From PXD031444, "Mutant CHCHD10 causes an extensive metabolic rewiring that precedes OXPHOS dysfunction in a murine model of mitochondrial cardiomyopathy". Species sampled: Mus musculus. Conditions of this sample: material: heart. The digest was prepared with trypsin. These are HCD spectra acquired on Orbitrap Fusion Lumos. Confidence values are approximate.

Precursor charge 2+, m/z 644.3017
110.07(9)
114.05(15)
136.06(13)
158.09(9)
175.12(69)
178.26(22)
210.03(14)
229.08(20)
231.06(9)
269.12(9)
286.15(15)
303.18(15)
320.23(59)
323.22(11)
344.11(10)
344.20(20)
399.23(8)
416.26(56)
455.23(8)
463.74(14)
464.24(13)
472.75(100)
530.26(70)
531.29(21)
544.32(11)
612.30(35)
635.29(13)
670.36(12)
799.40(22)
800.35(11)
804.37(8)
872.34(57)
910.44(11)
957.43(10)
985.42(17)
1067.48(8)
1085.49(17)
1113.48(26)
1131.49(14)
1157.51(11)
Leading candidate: (+42.01)-ADDQERDLQR
Conf.: 99%
Also possible: none close
Calculated monoisotopic mass: 1286.5851 Da | Bonds covered: 8 of 9 | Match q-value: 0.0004 | Organism: Mus musculus | Neutral mass: 1286.589 Da | Order not shown by the fragments: Q4-E5
Fragment ions: {"b(1)": 114.05, "y(1)-NH3": 158.09, "y(1)": 175.12, "b(2)": 229.08, "internal-DD": 231.06, "y(2)-NH3": 286.15, "y(2)": 303.18, "b(3)": 344.11, "y(5)++": 344.20, "y(3)-NH3": 399.23, "y(3)": 416.26, "y(7)-H2O++": 463.74, "y(7)-NH3++": 464.24, "y(7)++": 472.75, "y(8)++": 530.26, "y(4)": 531.29, "precursor-H2O++": 635.29, "y(5)-NH3": 670.36, "y(6)-NH3": 799.40, "b(7)": 872.34, "a(8)": 957.43, "b(8)": 985.42, "a(9)": 1085.49, "b(9)": 1113.48, "y(9)-NH3": 1157.51}